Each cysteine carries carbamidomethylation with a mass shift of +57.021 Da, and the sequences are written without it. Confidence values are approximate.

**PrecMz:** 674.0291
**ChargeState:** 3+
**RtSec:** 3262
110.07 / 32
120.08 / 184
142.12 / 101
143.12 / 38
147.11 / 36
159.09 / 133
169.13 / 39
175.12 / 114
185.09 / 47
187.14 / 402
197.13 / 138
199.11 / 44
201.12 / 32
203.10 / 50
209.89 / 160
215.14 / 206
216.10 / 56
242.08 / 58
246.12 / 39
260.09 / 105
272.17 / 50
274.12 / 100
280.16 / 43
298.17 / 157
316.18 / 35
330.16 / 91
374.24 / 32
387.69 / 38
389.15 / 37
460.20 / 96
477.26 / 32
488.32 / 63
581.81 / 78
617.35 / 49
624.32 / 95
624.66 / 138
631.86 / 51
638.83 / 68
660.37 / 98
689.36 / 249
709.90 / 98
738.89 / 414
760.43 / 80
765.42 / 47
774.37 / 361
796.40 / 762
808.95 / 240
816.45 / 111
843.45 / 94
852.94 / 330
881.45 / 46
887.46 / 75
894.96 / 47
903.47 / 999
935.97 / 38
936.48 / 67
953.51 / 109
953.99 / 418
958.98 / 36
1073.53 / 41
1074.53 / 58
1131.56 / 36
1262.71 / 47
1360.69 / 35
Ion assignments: y1 at 175.12, y4 at 488.32, y5 at 617.35, y7 at 843.45, y9²⁺ at 581.81, y10²⁺ at 638.83, y11²⁺ at 689.36, y12²⁺ at 738.89, y13²⁺ at 796.40, y14²⁺ at 852.94, y15²⁺ at 903.47, y16²⁺ at 953.99, b2 at 215.14, b3 at 316.18, y15-NH3²⁺ at 894.96, b2-H2O at 197.13, b3-H2O at 298.17, a2 at 187.14, int TT-H2O at 185.09, int VT at 201.12, int TT at 203.10, int TN at 216.10, int TLD at 330.16
Best hit: ITTLDVTNYRPEEISLR (secure)
Calculated monoisotopic mass: 2019.0637 Da
Error: +0.9 ppm
Explained intensity: 60%
Bond coverage: 12 of 16
Protein: Heat shock protein homolog (LOC116303828, A0A6P8ISI5)
Neutral mass: 2019.065 Da

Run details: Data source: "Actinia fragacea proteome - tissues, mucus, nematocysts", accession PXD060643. This sample is of Actinia fragacea origin. The sample: extract: SDT buffer protein extract, trypsin digest. Protease used: trypsin. Recorded on Q Exactive HF.